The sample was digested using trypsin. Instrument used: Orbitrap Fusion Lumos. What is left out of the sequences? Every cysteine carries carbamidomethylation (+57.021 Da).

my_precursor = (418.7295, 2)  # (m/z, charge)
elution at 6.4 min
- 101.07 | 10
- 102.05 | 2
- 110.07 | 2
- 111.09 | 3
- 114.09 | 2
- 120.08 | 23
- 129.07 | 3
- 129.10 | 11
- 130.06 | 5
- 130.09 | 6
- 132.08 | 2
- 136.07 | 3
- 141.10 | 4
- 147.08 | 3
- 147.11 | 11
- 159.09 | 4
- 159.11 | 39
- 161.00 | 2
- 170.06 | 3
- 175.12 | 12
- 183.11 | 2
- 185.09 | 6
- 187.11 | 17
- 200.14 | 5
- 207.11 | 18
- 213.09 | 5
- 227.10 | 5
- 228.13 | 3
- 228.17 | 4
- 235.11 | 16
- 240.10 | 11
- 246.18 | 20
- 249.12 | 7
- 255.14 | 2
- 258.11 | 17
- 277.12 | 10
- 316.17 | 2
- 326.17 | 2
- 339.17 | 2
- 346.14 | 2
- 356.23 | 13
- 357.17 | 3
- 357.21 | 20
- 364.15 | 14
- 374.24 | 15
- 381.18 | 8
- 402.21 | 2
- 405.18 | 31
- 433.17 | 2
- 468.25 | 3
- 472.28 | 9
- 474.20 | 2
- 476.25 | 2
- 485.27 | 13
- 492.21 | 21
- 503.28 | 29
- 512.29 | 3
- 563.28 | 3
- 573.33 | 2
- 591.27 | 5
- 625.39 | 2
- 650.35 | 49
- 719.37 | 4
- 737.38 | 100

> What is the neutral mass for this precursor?
The neutral mass is 835.444 Da, from (m/z − 1.00728) × 2.

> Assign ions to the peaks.
y1 +K (147.11), y2 +V (246.18), y3 +Q (374.24), y4 +E (503.28), y5 +F (650.35), y6 +S (737.38), b2 +VS (187.11), b5 +FEQ (591.27), y1-H2O (129.10), y1-NH3 (130.09), y2-H2O (228.17), y3-H2O (356.23), y3-NH3 (357.21), y4-H2O (485.27), y6-H2O (719.37), b3-H2O (316.17), a2 (159.11), a5 (563.28), internal-QV-CO (200.14), internal-SF-CO (207.11), internal-QV (228.13), internal-SF (235.11), internal-EQ-H2O (240.10), internal-FE-CO (249.12), internal-EQ (258.11), internal-FE (277.12), internal-SFE-H2O (346.14), internal-SFE (364.15), internal-FEQ (405.18), internal-SFEQ (492.21), imm. Q (101.07), imm. E (102.05), imm. F (120.08)

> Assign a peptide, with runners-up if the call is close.
#1 VSFEQVK [secure, 99%]

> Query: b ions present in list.
b2 and b5.

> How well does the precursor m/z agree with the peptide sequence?
Theory gives m/z 418.7293; the error is then +0.6 ppm.

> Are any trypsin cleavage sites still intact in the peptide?
None.